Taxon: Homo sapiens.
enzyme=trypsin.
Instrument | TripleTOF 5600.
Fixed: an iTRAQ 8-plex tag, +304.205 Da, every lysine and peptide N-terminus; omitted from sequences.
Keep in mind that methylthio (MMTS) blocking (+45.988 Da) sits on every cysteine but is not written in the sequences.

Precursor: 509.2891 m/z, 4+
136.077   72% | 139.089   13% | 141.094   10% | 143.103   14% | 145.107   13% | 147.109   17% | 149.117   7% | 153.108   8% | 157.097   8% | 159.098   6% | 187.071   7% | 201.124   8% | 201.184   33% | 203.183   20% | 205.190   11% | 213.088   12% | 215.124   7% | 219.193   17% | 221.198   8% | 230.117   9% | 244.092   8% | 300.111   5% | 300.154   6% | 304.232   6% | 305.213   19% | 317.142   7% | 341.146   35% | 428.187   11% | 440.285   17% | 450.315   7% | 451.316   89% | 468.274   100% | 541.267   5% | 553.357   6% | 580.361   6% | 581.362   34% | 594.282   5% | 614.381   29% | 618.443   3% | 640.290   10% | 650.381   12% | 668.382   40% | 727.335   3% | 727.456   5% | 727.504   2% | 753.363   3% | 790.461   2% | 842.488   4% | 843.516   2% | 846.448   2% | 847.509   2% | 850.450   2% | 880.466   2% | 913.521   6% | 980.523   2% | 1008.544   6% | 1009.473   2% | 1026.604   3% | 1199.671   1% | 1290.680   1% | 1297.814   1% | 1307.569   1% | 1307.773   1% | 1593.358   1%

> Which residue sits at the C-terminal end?
Lysine [K].

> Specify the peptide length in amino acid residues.
Residues: 12.

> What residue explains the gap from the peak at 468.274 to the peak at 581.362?
The step is 113.088; leucine or isoleucine (L/I) has residue mass 113.084 and matches it.

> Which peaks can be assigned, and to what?
451.316 (y1); 614.381 (y2); 727.456 (y3); 842.488 (y4); 913.521 (y5); 1026.604 (y6); 468.274 (b1); 581.362 (b2); 668.382 (b3); 880.466 (b5); 1008.544 (b6); 650.381 (b3-H2O); 440.285 (a1); 553.357 (a2); 187.071 (int. AD); 201.124 (int. IS); 213.088 (int. PD); 244.092 (int. DQ); 300.154 (int. LAD); 341.146 (int. PDQ); 640.290 (int. PDQLAD); 136.077 (Y immonium); 305.213 (intact tag)

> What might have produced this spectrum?
YISPDQLADLYK (0.99)

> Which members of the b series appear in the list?
b1, b2, b3, b5 and b6.